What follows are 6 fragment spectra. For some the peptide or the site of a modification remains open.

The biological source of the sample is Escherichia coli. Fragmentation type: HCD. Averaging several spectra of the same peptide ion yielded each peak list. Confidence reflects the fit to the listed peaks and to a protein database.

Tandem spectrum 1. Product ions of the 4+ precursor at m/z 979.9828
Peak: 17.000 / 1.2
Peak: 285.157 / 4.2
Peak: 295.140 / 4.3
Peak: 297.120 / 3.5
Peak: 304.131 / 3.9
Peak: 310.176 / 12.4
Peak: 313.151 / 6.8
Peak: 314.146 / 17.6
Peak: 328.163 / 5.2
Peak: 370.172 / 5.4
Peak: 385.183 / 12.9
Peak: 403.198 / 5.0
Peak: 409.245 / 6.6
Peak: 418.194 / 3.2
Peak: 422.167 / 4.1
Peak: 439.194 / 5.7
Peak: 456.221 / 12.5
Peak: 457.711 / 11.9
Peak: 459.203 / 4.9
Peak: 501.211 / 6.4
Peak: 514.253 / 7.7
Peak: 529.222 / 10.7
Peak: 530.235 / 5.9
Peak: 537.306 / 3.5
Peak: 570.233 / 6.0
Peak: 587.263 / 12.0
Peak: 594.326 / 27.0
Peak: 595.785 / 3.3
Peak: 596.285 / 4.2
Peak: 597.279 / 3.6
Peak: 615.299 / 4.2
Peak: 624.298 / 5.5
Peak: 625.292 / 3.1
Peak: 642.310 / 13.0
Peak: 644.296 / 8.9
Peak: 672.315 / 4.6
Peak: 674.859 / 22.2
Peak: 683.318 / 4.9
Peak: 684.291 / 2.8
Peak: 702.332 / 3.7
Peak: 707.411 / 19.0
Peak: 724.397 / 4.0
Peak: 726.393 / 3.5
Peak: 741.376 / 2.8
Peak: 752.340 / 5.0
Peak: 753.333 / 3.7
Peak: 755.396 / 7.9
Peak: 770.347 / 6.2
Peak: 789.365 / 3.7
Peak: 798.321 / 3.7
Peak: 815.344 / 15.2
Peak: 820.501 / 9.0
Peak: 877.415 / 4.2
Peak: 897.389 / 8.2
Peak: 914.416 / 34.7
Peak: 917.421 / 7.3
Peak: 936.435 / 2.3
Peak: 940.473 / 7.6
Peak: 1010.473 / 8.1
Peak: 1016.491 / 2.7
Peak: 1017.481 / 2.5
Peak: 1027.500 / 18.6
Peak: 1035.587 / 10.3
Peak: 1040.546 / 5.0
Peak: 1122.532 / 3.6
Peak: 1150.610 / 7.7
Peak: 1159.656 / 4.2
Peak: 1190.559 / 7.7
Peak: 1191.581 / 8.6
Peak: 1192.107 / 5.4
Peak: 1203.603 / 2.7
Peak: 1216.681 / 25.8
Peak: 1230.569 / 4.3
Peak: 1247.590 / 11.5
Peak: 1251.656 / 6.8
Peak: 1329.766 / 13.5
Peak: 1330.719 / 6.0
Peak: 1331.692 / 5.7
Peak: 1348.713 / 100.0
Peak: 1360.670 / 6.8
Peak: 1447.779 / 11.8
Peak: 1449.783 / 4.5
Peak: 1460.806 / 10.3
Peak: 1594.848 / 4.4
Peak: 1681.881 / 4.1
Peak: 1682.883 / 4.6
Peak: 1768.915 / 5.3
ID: NQAAAMGGNVIYGISSPSQ(deam)GMLSSFVPTDSQIIGQVYK
Chance of being right: 99%
Calculated mass: 3915.9023 Da | Intensity explained: 67% | Cleavages seen: 25 of 37 | Protein's organism: Escherichia coli
Fragment ions:
m/z 310.18: y_2
m/z 409.25: y_3
m/z 537.31: y_4
m/z 594.33: y_5
m/z 707.41: y_6
m/z 820.50: y_7
m/z 1035.59: y_9
m/z 1150.61: y_10
m/z 1251.66: y_11
m/z 1348.71: y_12
m/z 674.86: y_12++
m/z 1447.78: y_13
m/z 724.40: y_13++
m/z 1594.85: y_14
m/z 1681.88: y_15
m/z 1768.92: y_16
m/z 1192.11: y_22++
m/z 314.15: b_3
m/z 385.18: b_4
m/z 456.22: b_5
m/z 587.26: b_6
m/z 815.34: b_9
m/z 914.42: b_10
m/z 1027.50: b_11
m/z 1190.56: b_12
m/z 1247.59: b_13
m/z 1360.67: b_14
m/z 1331.69: y_12-NH3
m/z 297.12: b_3-NH3
m/z 439.19: b_5-NH3
m/z 570.23: b_6-NH3
m/z 798.32: b_9-NH3
m/z 897.39: b_10-NH3
m/z 1010.47: b_11-NH3
m/z 1230.57: b_13-NH3
m/z 285.16: internal GQV
m/z 328.16: internal GGNV
m/z 529.22: internal PTDSQ
m/z 642.31: internal PTDSQI
m/z 530.24: internal PTDSQ isotope
m/z 1191.58: b_12 isotope
m/z 1682.88: y_15 isotope

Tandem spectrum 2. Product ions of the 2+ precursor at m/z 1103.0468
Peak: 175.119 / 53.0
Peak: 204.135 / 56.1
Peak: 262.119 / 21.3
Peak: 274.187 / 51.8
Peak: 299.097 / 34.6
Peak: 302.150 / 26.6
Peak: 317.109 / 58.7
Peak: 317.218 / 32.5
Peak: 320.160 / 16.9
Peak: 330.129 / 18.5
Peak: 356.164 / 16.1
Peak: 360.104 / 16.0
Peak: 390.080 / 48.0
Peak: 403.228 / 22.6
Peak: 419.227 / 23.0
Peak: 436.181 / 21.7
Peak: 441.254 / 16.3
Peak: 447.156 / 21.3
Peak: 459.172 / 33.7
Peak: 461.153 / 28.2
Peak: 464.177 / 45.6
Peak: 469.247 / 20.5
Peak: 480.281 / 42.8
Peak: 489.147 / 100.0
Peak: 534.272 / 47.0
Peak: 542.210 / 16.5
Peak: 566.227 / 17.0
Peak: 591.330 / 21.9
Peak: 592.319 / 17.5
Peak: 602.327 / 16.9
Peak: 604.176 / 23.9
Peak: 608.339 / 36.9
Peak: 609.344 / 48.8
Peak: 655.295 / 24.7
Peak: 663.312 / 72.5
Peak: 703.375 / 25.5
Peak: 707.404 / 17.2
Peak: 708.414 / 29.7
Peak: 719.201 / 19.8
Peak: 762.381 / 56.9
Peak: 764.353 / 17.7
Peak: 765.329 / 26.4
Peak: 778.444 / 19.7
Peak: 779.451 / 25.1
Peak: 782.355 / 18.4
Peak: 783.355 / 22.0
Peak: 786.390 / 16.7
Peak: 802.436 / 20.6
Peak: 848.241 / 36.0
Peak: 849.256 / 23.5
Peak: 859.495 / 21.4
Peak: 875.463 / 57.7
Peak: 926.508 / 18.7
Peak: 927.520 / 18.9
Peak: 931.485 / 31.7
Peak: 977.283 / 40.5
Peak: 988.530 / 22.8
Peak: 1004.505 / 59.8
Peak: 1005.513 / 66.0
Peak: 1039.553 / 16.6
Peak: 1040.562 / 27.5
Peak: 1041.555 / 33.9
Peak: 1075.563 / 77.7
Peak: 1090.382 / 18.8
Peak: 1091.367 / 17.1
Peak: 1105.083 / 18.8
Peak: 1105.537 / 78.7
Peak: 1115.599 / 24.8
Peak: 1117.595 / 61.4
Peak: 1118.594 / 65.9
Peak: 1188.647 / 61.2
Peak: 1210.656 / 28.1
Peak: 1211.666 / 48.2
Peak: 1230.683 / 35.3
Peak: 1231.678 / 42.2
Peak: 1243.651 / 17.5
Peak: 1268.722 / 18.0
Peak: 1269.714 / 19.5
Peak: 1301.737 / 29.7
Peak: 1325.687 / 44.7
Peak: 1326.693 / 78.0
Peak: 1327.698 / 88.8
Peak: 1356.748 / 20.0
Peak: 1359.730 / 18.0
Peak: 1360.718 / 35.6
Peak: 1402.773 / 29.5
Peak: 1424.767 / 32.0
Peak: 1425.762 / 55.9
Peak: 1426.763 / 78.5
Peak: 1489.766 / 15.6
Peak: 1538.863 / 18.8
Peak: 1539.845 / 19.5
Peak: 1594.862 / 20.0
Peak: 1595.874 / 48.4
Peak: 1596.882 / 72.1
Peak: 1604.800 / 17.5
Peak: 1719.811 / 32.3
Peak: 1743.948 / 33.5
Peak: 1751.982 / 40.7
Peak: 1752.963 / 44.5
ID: NSN(deam)FFGLVDGLN(deam)FAVQYLGK
Chance of being right: 60%
Close rivals: N(deam)SNFFGLVDGLN(deam)FAVQYLGK - 40%
Protein's organism: Escherichia coli
Fragment ions, assuming the first:
m/z 204.14: y_2
m/z 317.22: y_3
m/z 480.28: y_4
m/z 608.34: y_5
m/z 707.40: y_6
m/z 778.44: y_7
m/z 1210.66: y_11
m/z 1325.69: y_12
m/z 1594.86: y_15
m/z 317.11: b_3
m/z 464.18: b_4
m/z 299.10: b_3-H2O
m/z 447.16: b_4-NH3
m/z 436.18: a_4

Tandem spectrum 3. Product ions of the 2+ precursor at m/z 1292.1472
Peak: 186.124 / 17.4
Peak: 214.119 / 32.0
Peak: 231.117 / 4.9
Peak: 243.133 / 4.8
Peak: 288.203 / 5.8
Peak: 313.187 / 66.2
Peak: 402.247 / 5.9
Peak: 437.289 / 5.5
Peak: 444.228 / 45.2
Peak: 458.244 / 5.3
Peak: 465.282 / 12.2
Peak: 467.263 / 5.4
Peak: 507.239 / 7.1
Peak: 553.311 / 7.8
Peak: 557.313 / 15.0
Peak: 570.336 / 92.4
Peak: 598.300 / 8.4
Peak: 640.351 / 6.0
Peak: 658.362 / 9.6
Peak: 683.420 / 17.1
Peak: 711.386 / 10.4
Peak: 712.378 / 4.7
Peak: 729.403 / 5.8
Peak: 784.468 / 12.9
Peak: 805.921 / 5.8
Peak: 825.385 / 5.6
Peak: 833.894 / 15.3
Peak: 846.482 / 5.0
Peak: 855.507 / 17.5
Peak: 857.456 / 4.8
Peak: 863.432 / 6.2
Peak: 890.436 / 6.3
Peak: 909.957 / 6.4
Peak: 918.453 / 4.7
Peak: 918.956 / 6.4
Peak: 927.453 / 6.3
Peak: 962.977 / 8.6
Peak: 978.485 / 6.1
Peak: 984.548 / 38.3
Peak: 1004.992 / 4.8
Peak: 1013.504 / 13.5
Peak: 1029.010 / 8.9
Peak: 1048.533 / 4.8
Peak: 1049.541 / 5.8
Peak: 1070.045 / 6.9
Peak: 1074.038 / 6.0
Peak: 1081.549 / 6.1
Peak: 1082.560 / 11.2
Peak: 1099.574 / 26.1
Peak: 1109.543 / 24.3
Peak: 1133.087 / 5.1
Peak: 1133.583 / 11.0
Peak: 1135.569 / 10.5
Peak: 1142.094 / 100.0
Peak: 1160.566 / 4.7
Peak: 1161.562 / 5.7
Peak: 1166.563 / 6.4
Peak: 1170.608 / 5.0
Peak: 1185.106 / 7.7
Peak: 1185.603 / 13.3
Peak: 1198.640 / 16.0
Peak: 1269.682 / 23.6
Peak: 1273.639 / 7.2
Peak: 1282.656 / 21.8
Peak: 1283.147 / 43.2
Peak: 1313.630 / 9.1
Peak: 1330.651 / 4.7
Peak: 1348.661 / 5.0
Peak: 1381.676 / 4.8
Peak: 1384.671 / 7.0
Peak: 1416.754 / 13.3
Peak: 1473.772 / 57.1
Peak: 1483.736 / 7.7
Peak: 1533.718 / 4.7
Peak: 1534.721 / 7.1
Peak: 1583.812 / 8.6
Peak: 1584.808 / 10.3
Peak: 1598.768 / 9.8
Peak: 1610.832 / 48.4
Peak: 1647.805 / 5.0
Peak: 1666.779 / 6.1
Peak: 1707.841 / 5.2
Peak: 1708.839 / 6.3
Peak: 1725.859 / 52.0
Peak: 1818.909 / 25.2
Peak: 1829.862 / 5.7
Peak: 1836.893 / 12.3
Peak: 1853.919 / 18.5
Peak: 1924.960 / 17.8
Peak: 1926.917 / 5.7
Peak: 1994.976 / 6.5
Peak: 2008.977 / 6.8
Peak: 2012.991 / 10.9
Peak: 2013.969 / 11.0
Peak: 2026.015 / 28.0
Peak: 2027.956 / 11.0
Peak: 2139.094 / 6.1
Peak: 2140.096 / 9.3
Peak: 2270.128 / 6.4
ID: N(deam)VVMITAQN(deam)HGFAVDEATLPANLR
Chance of being right: 80%
Close rivals: NVVMITAQ(deam)N(deam)HGFAVDEATLPANLR - 20%
Protein's organism: Escherichia coli
Fragment ions, assuming the first:
m/z 288.20: y_2
m/z 402.25: y_3
m/z 570.34: y_5
m/z 683.42: y_6
m/z 784.47: y_7
m/z 855.51: y_8
m/z 984.55: y_9
m/z 1099.57: y_10
m/z 1198.64: y_11
m/z 1269.68: y_12
m/z 1416.75: y_13
m/z 1473.77: y_14
m/z 1610.83: y_15
m/z 805.92: y_15++
m/z 1725.86: y_16
m/z 863.43: y_16++
m/z 1853.92: y_17
m/z 1924.96: y_18
m/z 962.98: y_18++
m/z 2026.02: y_19
m/z 1013.50: y_19++
m/z 2139.09: y_20
m/z 1070.05: y_20++
m/z 2270.13: y_21
m/z 1135.57: y_21++
m/z 1185.11: y_22++
m/z 2013.97: b_19
m/z 553.31: y_5-NH3
m/z 1082.56: y_10-NH3
m/z 1707.84: y_16-H2O
m/z 1708.84: y_16-NH3
m/z 1836.89: y_17-NH3
m/z 918.45: y_17-H2O++
m/z 918.96: y_17-NH3++
m/z 2008.98: y_19-NH3
m/z 1004.99: y_19-NH3++
m/z 712.38: b_7-H2O
m/z 1283.15: prec-H2O++
m/z 231.12: internal VM
m/z 1185.60: y_22++ isotope
m/z 2140.10: y_20 isotope

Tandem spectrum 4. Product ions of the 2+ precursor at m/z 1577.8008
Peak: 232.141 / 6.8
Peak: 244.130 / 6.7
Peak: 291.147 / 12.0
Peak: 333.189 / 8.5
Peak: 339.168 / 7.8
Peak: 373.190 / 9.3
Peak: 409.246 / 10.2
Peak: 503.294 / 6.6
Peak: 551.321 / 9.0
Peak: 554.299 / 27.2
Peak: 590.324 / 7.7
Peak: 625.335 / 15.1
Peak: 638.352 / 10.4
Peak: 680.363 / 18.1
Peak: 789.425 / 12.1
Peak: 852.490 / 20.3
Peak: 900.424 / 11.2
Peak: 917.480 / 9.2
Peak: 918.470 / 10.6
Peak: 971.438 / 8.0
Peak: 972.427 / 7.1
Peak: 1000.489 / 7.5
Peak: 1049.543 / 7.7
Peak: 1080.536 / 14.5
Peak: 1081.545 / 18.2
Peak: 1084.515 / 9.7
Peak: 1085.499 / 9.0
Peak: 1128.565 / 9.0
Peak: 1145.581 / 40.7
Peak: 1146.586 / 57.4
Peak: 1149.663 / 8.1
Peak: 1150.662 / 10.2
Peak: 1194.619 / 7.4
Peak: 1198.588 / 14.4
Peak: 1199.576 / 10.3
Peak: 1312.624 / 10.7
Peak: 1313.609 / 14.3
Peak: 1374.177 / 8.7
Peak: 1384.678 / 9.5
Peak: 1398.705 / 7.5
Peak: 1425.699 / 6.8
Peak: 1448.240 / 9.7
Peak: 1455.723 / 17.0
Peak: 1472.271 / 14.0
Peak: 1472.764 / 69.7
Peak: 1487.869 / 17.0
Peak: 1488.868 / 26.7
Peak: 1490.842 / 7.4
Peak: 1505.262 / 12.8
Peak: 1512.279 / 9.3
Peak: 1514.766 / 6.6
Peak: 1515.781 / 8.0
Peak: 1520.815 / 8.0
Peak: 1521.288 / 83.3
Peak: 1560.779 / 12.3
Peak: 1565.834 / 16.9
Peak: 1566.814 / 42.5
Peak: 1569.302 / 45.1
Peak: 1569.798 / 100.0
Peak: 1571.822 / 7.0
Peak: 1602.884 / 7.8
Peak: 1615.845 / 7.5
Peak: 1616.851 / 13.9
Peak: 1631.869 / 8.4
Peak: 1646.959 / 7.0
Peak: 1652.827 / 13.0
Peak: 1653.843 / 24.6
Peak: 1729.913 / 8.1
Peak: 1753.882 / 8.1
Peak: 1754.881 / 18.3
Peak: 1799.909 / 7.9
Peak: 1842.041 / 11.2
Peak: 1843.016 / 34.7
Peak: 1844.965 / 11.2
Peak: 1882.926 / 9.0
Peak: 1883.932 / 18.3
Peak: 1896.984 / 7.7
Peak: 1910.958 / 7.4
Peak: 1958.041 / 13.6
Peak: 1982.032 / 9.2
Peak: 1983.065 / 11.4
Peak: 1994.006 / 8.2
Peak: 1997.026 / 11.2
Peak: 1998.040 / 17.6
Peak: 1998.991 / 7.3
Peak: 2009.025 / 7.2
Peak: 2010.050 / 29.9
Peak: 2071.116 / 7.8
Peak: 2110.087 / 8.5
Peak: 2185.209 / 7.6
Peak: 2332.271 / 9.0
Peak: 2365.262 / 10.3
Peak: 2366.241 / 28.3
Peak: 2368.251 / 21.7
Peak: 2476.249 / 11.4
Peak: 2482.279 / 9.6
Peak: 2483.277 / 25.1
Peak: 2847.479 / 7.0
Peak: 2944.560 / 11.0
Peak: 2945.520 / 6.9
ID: NPPAGEEEFLLDLLTN(deam)RVPPGVDEAAYVK
Chance of being right: 99%
Calculated mass: 3153.5870 Da | Intensity explained: 37% | Cleavages seen: 15 of 28 | Protein's organism: Escherichia coli
Fragment ions:
m/z 409.25: y_3
m/z 551.32: y_5
m/z 680.36: y_6
m/z 1145.58: y_11
m/z 1515.78: y_14
m/z 1616.85: y_15
m/z 1729.91: y_16
m/z 1843.02: y_17
m/z 1958.04: y_18
m/z 2071.12: y_19
m/z 1472.27: y_27++
m/z 1520.82: y_28++
m/z 971.44: b_9
m/z 1084.52: b_10
m/z 1312.62: b_12
m/z 1425.70: b_13
m/z 1754.88: b_16
m/z 1910.96: b_17
m/z 2010.05: b_18
m/z 1128.57: y_11-NH3
m/z 1512.28: y_28-NH3++
m/z 291.15: b_3-H2O
m/z 1982.03: a_18
m/z 1569.30: prec-NH3++
m/z 373.19: internal TN(deam)R
m/z 503.29: internal EFLL
m/z 972.43: b_9 isotope
m/z 1146.59: y_11 isotope
m/z 1313.61: b_12 isotope
m/z 1569.80: prec-NH3++ isotope
m/z 1983.07: a_18 isotope

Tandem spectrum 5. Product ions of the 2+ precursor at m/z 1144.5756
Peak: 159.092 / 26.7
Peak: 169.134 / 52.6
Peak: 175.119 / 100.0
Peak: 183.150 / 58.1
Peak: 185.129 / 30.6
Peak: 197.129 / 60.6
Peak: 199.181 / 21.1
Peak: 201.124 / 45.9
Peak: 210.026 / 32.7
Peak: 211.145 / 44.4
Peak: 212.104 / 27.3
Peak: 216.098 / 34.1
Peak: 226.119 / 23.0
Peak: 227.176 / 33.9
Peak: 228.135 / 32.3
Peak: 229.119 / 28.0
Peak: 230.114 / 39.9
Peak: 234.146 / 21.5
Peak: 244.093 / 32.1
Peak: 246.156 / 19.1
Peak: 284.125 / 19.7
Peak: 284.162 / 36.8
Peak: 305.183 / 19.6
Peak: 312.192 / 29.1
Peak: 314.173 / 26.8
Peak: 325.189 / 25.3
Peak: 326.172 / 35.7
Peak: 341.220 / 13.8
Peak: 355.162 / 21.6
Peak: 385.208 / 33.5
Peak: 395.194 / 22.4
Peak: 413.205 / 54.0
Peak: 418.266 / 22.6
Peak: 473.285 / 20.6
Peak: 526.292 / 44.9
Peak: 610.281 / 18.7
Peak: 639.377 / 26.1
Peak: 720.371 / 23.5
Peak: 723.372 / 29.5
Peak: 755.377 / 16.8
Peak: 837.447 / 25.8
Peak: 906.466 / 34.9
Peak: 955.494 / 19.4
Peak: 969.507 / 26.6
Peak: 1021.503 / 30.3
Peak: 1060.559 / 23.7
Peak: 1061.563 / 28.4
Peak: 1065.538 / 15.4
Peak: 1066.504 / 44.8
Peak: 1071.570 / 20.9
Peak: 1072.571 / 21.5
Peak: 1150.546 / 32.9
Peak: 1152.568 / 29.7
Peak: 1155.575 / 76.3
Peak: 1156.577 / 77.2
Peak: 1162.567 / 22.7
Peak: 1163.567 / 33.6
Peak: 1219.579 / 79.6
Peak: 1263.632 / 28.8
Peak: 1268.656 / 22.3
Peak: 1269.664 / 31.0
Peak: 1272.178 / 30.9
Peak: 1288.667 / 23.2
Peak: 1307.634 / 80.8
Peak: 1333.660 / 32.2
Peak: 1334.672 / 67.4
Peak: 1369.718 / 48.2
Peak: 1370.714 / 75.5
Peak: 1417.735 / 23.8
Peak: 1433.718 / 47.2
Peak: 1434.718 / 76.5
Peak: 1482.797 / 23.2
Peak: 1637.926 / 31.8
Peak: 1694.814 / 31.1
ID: NTPVSELITLGEN(deam)M(ox)GLENLAR
Chance of being right: 55%
Close rivals: N(deam)TPVSELITLGENM(ox)GLENLAR - 35%
Protein's organism: Escherichia coli
Fragment ions, assuming the first:
m/z 175.12: y_1
m/z 246.16: y_2
m/z 473.29: y_4
m/z 1163.57: y_10
m/z 1333.66: y_12
m/z 1434.72: y_13
m/z 216.10: b_2
m/z 955.49: b_9
m/z 1369.72: b_13
m/z 755.38: y_7-NH3
m/z 1156.58: y_11-CH4SO
m/z 1269.66: y_12-CH4SO
m/z 1370.71: y_13-CH4SO
m/z 395.19: b_4-NH3
m/z 610.28: b_6-H2O
m/z 723.37: b_7-H2O
m/z 837.45: b_8-NH3

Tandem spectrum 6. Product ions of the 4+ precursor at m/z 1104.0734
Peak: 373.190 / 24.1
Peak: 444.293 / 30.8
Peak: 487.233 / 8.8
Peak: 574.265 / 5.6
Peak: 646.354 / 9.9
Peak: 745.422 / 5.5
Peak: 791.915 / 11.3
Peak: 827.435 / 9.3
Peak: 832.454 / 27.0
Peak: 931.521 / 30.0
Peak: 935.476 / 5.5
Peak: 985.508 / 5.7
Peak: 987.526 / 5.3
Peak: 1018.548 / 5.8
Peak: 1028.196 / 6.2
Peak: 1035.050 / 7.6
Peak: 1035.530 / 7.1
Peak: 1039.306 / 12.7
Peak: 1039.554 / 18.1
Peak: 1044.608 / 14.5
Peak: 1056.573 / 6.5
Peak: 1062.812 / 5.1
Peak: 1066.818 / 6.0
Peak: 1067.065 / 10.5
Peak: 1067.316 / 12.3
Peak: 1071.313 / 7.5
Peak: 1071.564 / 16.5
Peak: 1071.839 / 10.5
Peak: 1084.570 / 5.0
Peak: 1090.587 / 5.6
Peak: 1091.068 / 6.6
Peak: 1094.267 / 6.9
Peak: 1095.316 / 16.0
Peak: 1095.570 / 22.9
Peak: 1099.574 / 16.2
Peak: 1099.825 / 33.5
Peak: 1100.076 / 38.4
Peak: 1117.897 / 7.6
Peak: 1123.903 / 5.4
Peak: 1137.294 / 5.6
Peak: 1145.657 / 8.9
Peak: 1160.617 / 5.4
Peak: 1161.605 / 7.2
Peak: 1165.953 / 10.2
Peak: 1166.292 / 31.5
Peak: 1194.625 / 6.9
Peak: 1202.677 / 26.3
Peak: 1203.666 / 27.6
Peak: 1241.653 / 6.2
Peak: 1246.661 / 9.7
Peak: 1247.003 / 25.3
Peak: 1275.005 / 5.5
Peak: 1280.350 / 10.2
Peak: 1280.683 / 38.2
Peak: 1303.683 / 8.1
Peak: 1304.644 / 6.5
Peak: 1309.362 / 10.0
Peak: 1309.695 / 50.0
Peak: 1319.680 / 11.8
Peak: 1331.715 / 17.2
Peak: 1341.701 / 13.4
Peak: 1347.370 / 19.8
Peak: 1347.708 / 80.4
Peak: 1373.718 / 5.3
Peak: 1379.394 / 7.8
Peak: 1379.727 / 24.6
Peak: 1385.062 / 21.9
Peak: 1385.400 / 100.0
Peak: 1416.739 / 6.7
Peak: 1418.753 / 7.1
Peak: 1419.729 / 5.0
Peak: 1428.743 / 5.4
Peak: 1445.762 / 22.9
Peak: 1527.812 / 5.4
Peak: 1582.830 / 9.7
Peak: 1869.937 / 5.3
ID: MQLNSTEISELIKQRIAQFN(deam)VVSEAHNEGTIVSVSDGVIR
Chance of being right: 95%
Calculated mass: 4412.2646 Da | Intensity explained: 71% | Cleavages seen: 24 of 39 | Protein's organism: Escherichia coli
Fragment ions:
m/z 444.29: y_4
m/z 646.35: y_6
m/z 745.42: y_7
m/z 832.45: y_8
m/z 931.52: y_9
m/z 1044.61: y_10
m/z 1145.66: y_11
m/z 1202.68: y_12
m/z 1331.72: y_13
m/z 1445.76: y_14
m/z 1582.83: y_15
m/z 791.92: y_15++
m/z 827.44: y_16++
m/z 1869.94: y_18
m/z 935.48: y_18++
m/z 1527.81: y_28++
m/z 1056.57: y_29+++
m/z 1094.27: y_30+++
m/z 1137.29: y_31+++
m/z 1166.29: y_32+++
m/z 1247.00: y_34+++
m/z 1280.68: y_35+++
m/z 1309.70: y_36+++
m/z 1347.71: y_37+++
m/z 1385.40: y_38+++
m/z 1039.31: y_38++++
m/z 1071.31: y_39++++
m/z 373.19: b_3
m/z 487.23: b_4
m/z 574.27: b_5
m/z 1028.20: b_27+++
m/z 1123.90: b_30+++
m/z 1161.61: b_31+++
m/z 1194.63: b_32+++
m/z 1428.74: y_14-NH3
m/z 1099.57: prec-H2O++++
m/z 1099.83: prec-NH3++++
m/z 1039.55: y_38++++ isotope
m/z 1071.56: y_39++++ isotope
m/z 1100.08: prec-NH3++++ isotope
m/z 1203.67: y_12 isotope